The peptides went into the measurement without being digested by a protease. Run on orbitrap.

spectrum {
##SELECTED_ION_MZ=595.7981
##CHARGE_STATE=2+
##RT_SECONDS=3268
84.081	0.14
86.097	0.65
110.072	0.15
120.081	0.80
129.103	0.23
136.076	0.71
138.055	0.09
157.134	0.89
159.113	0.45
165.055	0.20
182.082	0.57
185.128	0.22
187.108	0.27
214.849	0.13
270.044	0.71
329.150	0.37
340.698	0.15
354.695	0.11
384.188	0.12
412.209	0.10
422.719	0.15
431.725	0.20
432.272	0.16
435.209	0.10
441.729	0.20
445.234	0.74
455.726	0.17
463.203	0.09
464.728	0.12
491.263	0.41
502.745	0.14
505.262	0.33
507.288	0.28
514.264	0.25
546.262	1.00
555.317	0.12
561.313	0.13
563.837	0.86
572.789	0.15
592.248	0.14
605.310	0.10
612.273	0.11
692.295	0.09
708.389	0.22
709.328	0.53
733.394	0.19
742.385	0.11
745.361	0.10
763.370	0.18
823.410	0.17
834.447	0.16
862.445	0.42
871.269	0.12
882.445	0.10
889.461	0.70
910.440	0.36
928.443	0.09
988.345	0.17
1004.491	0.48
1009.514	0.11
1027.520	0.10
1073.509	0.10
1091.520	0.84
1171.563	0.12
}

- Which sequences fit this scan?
  VSDFRKEFY, very high, 99%

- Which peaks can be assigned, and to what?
  y1 at 182.082 | y2 at 329.150 | y5 at 742.385 | y6 at 889.461 | y6²⁺ at 445.234 | y7 at 1004.491 | y7²⁺ at 502.745 | y8 at 1091.520 | y8²⁺ at 546.262 | b2 at 187.108 | b5 at 605.310 | b6 at 733.394 | b7 at 862.445 | b7²⁺ at 431.725 | b8 at 1009.514 | b8²⁺ at 505.262 | y8-H2O at 1073.509 | b7-H2O²⁺ at 422.719 | a2 at 159.113 | a7 at 834.447 | int. FRK at 432.272 | int. FRKE at 561.313 | imm(K-NH3) at 84.081 | imm(F) at 120.081 | imm(Y) at 136.076

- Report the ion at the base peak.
  The ion y8²⁺ gives the peak at m/z 546.262; it corresponds to the last 8 residues (SDFRKEFY), charge 2+.

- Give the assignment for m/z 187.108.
  m/z 187.108 is identified as b2, representing the first 2 residues (VS), charge 1+.